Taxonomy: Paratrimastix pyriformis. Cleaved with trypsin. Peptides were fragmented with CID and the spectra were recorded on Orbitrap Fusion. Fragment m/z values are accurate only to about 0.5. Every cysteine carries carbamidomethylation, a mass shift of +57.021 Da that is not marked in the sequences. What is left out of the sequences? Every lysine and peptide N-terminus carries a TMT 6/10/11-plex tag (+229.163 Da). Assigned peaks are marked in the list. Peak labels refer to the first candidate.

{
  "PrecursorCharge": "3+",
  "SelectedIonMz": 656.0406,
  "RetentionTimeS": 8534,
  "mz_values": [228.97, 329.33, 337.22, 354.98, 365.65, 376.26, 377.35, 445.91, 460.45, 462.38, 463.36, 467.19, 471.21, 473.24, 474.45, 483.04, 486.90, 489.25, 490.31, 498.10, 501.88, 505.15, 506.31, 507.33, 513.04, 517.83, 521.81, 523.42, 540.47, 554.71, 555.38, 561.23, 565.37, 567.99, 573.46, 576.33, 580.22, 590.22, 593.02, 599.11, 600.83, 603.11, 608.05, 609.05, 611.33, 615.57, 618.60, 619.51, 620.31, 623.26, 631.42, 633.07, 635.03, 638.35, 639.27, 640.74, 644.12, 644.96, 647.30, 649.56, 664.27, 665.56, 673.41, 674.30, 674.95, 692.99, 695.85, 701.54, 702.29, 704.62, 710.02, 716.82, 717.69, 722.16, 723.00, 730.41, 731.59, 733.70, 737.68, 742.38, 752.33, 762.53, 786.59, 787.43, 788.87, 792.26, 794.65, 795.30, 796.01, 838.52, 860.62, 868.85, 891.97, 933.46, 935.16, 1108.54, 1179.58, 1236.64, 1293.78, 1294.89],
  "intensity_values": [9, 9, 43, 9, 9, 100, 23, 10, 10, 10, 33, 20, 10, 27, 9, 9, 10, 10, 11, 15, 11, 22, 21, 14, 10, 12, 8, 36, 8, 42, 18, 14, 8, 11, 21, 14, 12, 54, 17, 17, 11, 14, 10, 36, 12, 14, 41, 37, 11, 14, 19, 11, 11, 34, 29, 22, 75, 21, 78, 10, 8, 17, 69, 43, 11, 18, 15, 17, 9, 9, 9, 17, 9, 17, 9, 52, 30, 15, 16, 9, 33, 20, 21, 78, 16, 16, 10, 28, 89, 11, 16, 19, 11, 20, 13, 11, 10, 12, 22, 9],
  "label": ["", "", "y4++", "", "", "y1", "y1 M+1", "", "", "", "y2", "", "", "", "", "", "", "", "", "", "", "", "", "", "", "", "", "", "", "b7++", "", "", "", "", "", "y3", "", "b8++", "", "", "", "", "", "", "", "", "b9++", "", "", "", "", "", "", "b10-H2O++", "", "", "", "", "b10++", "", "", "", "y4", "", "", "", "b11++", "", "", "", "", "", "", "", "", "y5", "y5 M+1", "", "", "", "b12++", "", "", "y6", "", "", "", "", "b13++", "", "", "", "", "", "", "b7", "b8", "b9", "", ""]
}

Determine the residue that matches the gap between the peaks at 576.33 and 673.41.
Subtraction gives 97.08, which matches the residue mass of proline (P) (97.05).

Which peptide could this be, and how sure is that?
{"DVFQEFIAGGPISK": 0.99}

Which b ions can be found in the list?
b7, b8, b9, b10, b11, b12 and b13.